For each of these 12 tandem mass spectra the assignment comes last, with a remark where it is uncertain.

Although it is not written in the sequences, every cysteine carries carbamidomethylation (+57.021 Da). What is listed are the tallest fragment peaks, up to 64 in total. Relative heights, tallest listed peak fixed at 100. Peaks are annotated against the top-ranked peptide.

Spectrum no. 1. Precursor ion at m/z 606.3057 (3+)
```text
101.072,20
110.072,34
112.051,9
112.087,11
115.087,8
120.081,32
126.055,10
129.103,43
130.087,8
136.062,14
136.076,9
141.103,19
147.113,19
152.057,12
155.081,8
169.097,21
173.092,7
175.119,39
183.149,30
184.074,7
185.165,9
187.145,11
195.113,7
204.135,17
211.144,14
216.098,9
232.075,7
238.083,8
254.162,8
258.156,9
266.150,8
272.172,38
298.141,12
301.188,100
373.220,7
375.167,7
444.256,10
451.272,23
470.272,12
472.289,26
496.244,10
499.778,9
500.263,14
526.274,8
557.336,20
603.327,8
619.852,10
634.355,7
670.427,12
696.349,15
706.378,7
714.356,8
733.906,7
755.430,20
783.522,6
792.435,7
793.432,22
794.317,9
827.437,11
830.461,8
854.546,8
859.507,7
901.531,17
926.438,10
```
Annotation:
147.11,y1 +K
204.14,y2 +G
301.19,y3 +P
634.36,y6 +FSV
792.44,y8 +GT
258.16,b2 +TR
129.10,y1-H2O
130.09,y1-NH3
526.27,b5-H3PO4
714.36,b7-H3PO4
794.32,b7-H2O
827.44,b8-H3PO4
101.07,imm Q
112.09,imm R-NH3
120.08,imm F
793.43,y8+i
Best candidate: TRQGT[+79.9663]STLVGTFSVPGK picked at isotope +1
Confidence in the match: weak
Other contenders: TRQGTS[+79.9663]TLVGTFSVPGK picked at isotope +1 (very weak); TRQGTST[+79.9663]LVGTFSVPGK picked at isotope +1 (very weak); T[+79.9663]RQGTSTLVGTFSVPGK picked at isotope +1 (very weak)
The fragments leave the site open.

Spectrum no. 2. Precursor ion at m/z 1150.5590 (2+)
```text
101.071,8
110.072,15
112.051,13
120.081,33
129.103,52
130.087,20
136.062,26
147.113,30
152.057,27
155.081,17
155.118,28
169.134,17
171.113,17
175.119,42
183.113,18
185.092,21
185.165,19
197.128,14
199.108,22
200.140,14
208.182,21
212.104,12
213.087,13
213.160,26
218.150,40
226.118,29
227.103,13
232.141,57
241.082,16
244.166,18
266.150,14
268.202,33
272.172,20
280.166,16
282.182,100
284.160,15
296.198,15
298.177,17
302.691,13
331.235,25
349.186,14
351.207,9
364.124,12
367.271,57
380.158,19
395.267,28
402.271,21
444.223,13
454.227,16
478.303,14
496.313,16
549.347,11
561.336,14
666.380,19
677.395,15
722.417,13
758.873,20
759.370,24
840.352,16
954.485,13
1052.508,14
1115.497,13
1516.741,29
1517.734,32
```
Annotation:
147.11,y1 +K
218.15,y2 +A
331.24,y3 +L
402.27,y4 +A
677.40,y6 +QF
1516.74,y15
758.87,y15^2
213.16,b2 +VL
380.16,b3 +S[+79.9663]
129.10,y1-H2O
130.09,y1-NH3
200.14,y2-H2O
282.18,b3-H3PO4
395.27,b4-H3PO4
496.31,b5-H3PO4
185.17,a2
226.12,int(PGA)
101.07,imm Q
120.08,imm F
759.37,y15^2+i
1517.73,y15+i
Best candidate: VLS[+79.9663]ITTSPGAGANQEDQFALAK picked at isotope +2
Confidence in the match: weak
Other contenders: VLSITTS[+79.9663]PGAGANQEDQFALAK picked at isotope +2 (weak); VLSITT[+79.9663]SPGAGANQEDQFALAK picked at isotope +2 (very weak); VLSIT[+79.9663]TSPGAGANQEDQFALAK picked at isotope +2 (very weak)
The fragments leave the site open.

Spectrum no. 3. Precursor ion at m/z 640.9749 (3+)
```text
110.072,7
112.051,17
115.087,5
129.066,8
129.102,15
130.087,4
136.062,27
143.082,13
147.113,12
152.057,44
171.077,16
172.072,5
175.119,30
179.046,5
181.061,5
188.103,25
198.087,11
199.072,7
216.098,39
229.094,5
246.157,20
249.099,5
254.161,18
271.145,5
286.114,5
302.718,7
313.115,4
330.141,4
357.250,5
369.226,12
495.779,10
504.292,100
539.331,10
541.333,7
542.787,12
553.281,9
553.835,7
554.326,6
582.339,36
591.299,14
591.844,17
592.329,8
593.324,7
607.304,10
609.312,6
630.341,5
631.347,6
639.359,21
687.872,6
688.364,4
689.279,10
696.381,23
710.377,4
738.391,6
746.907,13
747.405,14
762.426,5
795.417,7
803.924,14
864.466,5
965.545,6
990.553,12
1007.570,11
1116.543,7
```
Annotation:
175.12,y1 +R
246.16,y2 +A
553.28,y10^2
216.10,b2 +NT
330.14,b3 +N
539.33,y5-H3PO4
1007.57,y10-H3PO4
504.29,y10-H3PO4^2
582.34,y12-H3PO4^2
639.36,y13-H3PO4^2
696.38,y14-H3PO4^2
746.91,y15-H3PO4^2
803.92,y16-H3PO4^2
198.09,b2-H2O
199.07,b2-NH3
313.12,b3-NH3
188.10,a2
172.07,int(NG)
229.09,int(NN)
254.16,int(RP)
286.11,int(NNG)
747.41,y15-H3PO4^2+i
Best candidate: NTNTNNGVPGSARPLT[+79.9663]AR picked at isotope +1
Confidence in the match: strong
Other contenders: NTNTNNGVPGS[+79.9663]ARPLTAR picked at isotope +1 (very weak)
The fragments leave the site open.

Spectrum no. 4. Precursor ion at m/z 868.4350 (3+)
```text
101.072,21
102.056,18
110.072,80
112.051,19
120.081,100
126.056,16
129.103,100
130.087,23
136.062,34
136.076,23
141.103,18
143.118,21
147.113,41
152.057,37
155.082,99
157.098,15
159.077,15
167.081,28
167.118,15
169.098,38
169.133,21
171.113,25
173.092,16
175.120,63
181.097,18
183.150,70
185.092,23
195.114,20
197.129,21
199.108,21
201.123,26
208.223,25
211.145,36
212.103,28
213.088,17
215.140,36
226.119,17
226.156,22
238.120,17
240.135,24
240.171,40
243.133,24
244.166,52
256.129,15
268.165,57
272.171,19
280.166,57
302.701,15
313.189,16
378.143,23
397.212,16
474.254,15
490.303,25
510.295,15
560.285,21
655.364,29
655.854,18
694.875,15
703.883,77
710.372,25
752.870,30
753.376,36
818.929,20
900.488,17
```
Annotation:
147.11,y1 +K
244.17,y2 +P
752.87,y14^2
243.13,b2 +LE
397.21,b4 +PG
510.30,b5 +I
129.10,y1-H2O
130.09,y1-NH3
226.16,y2-H2O
313.19,y3-H3PO4
157.10,y3-H3PO4^2
655.36,y13-H3PO4^2
703.88,y14-H3PO4^2
215.14,a2
268.17,int(PGI)
378.14,int(PIS[+79.9663])
102.06,imm E
110.07,imm H
753.38,y14^2+i
Best candidate: LEPGIPIS[+79.9663]PLPPPVHSHASALS[+79.9663]PK picked at isotope +2
Confidence in the match: moderate
Other contenders: LEPGIPIS[+79.9663]PLPPPVHS[+79.9663]HASALSPK picked at isotope +2 (very weak); LEPGIPIS[+79.9663]PLPPPVHSHAS[+79.9663]ALSPK picked at isotope +2 (very weak)
The fragments leave the site open.

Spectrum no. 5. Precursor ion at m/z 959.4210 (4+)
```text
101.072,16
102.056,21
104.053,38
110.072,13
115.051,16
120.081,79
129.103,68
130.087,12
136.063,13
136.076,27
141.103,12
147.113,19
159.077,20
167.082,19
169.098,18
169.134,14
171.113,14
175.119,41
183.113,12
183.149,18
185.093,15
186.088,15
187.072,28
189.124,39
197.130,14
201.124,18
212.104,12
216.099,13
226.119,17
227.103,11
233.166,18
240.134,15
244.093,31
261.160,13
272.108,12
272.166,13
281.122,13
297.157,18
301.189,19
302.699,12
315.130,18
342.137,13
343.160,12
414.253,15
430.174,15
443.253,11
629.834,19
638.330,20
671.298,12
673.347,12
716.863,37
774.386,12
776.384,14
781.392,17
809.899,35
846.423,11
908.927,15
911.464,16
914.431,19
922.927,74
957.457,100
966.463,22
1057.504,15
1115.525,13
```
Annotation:
175.12,y1 +R
414.25,y4 +PAA
443.25,y8^2
629.83,y11^2 +PFE
673.35,y12^2 +S
716.86,y13^2 +S
781.39,y14^2 +E
809.90,y15^2 +G
671.30,y18^3 +PS[+79.9663]E
159.08,b2 +AS
908.93,y17-H3PO4^2
957.46,y18-H3PO4^2
1057.50,y20-H3PO4^2
272.11,b3-H2O
430.17,b5-H2O
240.13,int(PAA)
101.07,imm Q
102.06,imm E
104.05,imm M
120.08,imm F
Best candidate: ASMSAIANKFQDNEDAEPS[+79.9663]EGESSPFEEVSRPAAR picked at isotope +1
Confidence in the match: moderate
Other contenders: ASMS[+79.9663]AIANKFQDNEDAEPSEGESSPFEEVSRPAAR picked at isotope +1 (very weak)
The fragments leave the site open.

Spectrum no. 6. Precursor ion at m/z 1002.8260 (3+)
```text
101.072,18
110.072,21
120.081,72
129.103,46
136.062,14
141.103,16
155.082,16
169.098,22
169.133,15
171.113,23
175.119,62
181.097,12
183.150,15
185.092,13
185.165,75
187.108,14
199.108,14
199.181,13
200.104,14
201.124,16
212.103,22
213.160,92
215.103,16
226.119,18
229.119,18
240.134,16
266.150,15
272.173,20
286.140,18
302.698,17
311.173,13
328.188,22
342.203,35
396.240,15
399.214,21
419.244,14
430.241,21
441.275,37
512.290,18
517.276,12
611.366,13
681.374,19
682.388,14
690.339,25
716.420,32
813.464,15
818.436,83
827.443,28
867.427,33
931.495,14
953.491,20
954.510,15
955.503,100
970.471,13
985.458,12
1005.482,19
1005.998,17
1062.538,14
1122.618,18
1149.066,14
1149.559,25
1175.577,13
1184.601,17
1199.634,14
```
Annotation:
175.12,y1 +R
430.24,y4 +PTG
517.28,y5 +S
955.50,y9
867.43,y16^2
213.16,b2 +VL
441.28,b4 +LD
818.44,y16-H3PO4^2
1005.48,y20-H3PO4^2
1149.07,y23-H3PO4^2
1184.60,y24-H3PO4^2
185.17,a2
171.11,int(VA)
181.10,int(PT-H2O)
185.09,int(SP)
187.11,int(DV-CO)
199.11,int(PT)
201.12,int(SL)
215.10,int(DV)
229.12,int(LD)
286.14,int(DVA)
328.19,int(LDV)
342.20,int(LLD)
120.08,imm F
1149.56,y23-H3PO4^2+i
Best candidate: VLLDVASSLGDSDPTSGLRS[+79.9663]PPPFSPTGR picked at isotope +1
Confidence in the match: moderate
Other contenders: VLLDVASSLGDSDPTS[+79.9663]GLRSPPPFSPTGR picked at isotope +1 (very weak); VLLDVASSLGDSDPT[+79.9663]SGLRSPPPFSPTGR picked at isotope +1 (very weak)
The fragments leave the site open.

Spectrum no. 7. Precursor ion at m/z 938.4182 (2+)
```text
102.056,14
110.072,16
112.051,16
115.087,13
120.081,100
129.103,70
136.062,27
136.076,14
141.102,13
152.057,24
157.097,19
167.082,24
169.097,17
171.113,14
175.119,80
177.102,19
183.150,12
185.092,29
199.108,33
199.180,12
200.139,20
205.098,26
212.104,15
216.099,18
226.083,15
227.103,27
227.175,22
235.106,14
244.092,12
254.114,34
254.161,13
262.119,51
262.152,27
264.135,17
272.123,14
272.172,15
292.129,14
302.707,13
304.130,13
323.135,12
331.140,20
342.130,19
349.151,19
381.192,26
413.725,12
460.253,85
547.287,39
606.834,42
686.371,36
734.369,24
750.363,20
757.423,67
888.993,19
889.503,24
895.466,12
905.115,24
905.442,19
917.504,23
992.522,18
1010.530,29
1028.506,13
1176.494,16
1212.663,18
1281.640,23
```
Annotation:
175.12,y1 +R
262.15,y2 +S
460.25,y4 +PT
547.29,y5 +S
757.42,y7 +PL
205.10,b2 +FG
262.12,b3 +G
1010.53,y10-H3PO4
1281.64,y13-H3PO4
177.10,a2
254.11,int(SPS-H2O)
272.12,int(SPS)
292.13,int(GFS)
349.15,int(GGFS)
120.08,imm F
Best candidate: FGGFSPSSPSS[+79.9663]PLSPTSR picked at isotope +1
Confidence in the match: strong
Other contenders: FGGFSPSS[+79.9663]PSSPLSPTSR picked at isotope +1 (very weak)
The fragments leave the site open.

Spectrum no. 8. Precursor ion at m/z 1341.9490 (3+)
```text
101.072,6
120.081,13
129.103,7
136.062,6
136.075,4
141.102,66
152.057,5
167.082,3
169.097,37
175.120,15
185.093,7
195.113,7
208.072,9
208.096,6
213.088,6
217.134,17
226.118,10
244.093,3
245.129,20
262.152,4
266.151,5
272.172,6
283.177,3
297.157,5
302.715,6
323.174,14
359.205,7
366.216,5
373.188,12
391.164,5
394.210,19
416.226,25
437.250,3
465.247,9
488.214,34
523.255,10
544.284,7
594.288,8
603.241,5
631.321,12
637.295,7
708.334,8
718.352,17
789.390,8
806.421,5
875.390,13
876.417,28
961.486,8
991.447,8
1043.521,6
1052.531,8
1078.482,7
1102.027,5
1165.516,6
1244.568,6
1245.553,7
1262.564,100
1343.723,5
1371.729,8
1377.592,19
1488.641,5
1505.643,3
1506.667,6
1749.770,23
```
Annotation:
175.12,y1 +R
262.15,y2 +S
359.21,y3 +P
416.23,y4 +G
544.28,y5 +Q
631.32,y6 +S
718.35,y7 +S
789.39,y8 +A
876.42,y9 +S
991.45,y10 +D
1078.48,y11 +S
1165.52,y12 +S
1262.56,y13 +P
1377.59,y14 +D
1505.64,y15 +Q
1749.77,y17 +PF
875.39,y17^2
169.10,b2 +AP
266.15,b3 +P
394.21,b4 +Q
465.25,b5 +A
594.29,b6 +E
708.33,b7 +N
961.49,b9 +PR
1371.73,b13
245.13,y2-NH3
1244.57,y13-H2O
1245.55,y13-NH3
1488.64,y15-NH3
141.10,a2
366.22,a4
437.25,a5
167.08,int(PS-H2O)
185.09,int(PS)
195.11,int(PP)
213.09,int(DP)
226.12,int(PQ)
244.09,int(EN)
297.16,int(PQA)
323.17,int(PPQ)
373.19,int(PFQ)
391.16,int(FQD)
488.21,int(DPFQ)
523.26,int(PPQAE)
637.30,int(PPQAEN)
101.07,imm Q
120.08,imm F
136.08,imm Y
Best candidate: APPQAENPRPTLVAGNS[+79.9663]YLTDPFQDPSSDSASSQGPSR picked at isotope +2
Confidence in the match: weak
Other contenders: APPQAENPRPTLVAGNSYLT[+79.9663]DPFQDPSSDSASSQGPSR picked at isotope +2 (very weak); APPQAENPRPTLVAGNSY[+79.9663]LTDPFQDPSSDSASSQGPSR picked at isotope +2 (very weak)
The fragments leave the site open.

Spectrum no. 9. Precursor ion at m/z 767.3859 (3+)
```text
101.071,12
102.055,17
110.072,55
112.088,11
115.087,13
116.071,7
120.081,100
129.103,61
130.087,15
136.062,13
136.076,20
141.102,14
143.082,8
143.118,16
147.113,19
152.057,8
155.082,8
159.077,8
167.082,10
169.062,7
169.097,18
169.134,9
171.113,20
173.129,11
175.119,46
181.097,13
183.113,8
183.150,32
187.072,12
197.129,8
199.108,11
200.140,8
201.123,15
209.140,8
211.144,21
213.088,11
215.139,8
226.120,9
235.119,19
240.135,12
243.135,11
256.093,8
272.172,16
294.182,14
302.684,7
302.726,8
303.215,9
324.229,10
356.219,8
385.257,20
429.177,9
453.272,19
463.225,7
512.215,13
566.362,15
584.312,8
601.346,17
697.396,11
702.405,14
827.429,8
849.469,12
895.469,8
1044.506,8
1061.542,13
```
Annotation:
175.12,y1 +R
385.26,y3 +PI
211.14,b2 +PL
324.23,b3 +L
453.27,b4 +E
566.36,b5 +L
697.40,b6 +M
601.35,y5-H2O
849.47,y7-H2O
183.15,a2
356.22,int(LLE)
102.06,imm E
112.09,imm R-NH3
120.08,imm F
Best candidate: PLLELMPTLGT[+79.9663]DAFTFSPIR picked at isotope +1
Confidence in the match: very weak
Other contenders: none in contention

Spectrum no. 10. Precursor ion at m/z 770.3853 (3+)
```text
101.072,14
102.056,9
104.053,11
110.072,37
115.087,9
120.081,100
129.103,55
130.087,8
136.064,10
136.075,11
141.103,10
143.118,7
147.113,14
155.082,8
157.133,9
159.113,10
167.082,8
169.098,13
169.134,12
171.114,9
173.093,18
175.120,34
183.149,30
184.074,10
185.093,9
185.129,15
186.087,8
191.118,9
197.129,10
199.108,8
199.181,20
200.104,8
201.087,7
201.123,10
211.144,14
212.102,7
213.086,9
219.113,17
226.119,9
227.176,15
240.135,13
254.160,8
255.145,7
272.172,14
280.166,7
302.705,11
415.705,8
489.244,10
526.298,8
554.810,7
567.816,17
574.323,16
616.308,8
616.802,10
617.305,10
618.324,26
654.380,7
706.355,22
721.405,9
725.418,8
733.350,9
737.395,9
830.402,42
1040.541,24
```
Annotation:
175.12,y1 +R
272.17,y2 +P
618.32,y6
733.35,y7 +D
830.40,y8 +P
415.71,y8^2
1040.54,y10 +PL
254.16,b2 +RP
255.15,y2-NH3
737.40,precursor-H3PO4^3
120.08,imm F
Best candidate: RPRLSFGTATT[+79.9663]PLPDASSTPR picked at isotope +1
Confidence in the match: weak
Other contenders: RPRLS[+79.9663]FGTATTPLPDASSTPR picked at isotope +1 (very weak); RPRLSFGTAT[+79.9663]TPLPDASSTPR picked at isotope +1 (very weak); RPRLSFGT[+79.9663]ATTPLPDASSTPR picked at isotope +1 (very weak)
The fragments leave the site open.

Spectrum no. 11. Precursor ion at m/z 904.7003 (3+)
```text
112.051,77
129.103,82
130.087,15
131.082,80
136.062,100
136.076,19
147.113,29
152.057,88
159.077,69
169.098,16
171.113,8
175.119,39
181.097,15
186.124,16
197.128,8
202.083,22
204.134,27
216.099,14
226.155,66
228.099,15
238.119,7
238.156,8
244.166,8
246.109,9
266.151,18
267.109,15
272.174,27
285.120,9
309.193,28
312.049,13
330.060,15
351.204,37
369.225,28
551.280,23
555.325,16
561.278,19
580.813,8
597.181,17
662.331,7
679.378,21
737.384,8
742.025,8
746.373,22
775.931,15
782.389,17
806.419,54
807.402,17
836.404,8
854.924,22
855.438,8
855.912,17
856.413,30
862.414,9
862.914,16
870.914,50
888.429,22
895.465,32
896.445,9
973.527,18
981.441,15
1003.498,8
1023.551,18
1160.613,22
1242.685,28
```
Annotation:
147.11,y1 +K
204.13,y2 +G
351.20,y3 +F
551.28,y5 +AE
679.38,y6 +K
1023.55,y9 +KTD
159.08,b2 +SA
246.11,b3 +S
129.10,y1-H2O
130.09,y1-NH3
186.12,y2-H2O
746.37,y14-H3PO4^2
228.10,b3-H2O
131.08,a2
Best candidate: SASNTS[+79.9663]LS[+79.9663]SQAS[+79.9663]DNVKTDKAEFGK
Confidence in the match: very weak
Other contenders: SASNT[+79.9663]S[+79.9663]LSSQAS[+79.9663]DNVKTDKAEFGK (very weak); SASNTSLS[+79.9663]S[+79.9663]QAS[+79.9663]DNVKTDKAEFGK (very weak); SASNTS[+79.9663]LSS[+79.9663]QAS[+79.9663]DNVKTDKAEFGK (very weak)
The fragments leave the site open.

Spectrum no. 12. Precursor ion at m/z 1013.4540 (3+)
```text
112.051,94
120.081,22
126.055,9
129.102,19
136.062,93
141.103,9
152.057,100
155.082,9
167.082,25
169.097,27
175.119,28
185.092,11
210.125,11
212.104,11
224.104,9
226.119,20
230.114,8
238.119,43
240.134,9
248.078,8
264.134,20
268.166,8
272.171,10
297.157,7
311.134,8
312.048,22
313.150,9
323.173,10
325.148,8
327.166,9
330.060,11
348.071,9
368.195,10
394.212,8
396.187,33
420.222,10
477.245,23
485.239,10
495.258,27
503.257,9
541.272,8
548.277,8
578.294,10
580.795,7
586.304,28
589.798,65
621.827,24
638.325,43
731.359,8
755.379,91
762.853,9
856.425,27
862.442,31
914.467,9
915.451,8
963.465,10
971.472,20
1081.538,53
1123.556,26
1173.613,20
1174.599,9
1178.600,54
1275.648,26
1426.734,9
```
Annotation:
175.12,y1 +R
272.17,y2 +P
755.38,y8
856.43,y9 +T
1081.54,y11 +PQ
541.27,y11^2
1178.60,y12 +P
589.80,y12^2
1275.65,y13 +P
638.33,y13^2
762.85,b16^2
264.13,y5-NH3^2
580.80,y12-H2O^2
1123.56,y24-H3PO4^2
325.15,b4-H3PO4
396.19,b5-H3PO4
495.26,b6-H3PO4
212.10,int(GPG)
230.11,int(SAA)
268.17,int(PAV)
313.15,int(TPGG)
323.17,int(PPQ)
327.17,int(PQT)
420.22,int(PPPQ)
578.29,int(PPQTPG)
Best candidate: TGS[+79.9663]PAVTPGPGHNLSAAS[+79.9663]PPPQTPGGSQGPR picked at isotope +1
Confidence in the match: very weak
Other contenders: TGS[+79.9663]PAVTPGPGHNLS[+79.9663]AASPPPQTPGGSQGPR picked at isotope +1 (very weak); T[+79.9663]GSPAVTPGPGHNLSAAS[+79.9663]PPPQTPGGSQGPR picked at isotope +1 (very weak); TGSPAVT[+79.9663]PGPGHNLSAAS[+79.9663]PPPQTPGGSQGPR picked at isotope +1 (very weak)
The fragments leave the site open.

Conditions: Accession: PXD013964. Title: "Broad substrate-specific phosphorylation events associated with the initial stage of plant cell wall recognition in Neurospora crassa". Organism: Neurospora crassa. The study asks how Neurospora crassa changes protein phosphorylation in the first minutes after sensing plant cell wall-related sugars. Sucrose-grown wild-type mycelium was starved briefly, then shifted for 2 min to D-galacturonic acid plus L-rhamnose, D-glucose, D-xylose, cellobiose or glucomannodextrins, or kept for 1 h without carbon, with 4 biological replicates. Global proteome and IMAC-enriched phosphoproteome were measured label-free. The proteins underwent trypsin digestion. MS/MS acquired on Q Exactive.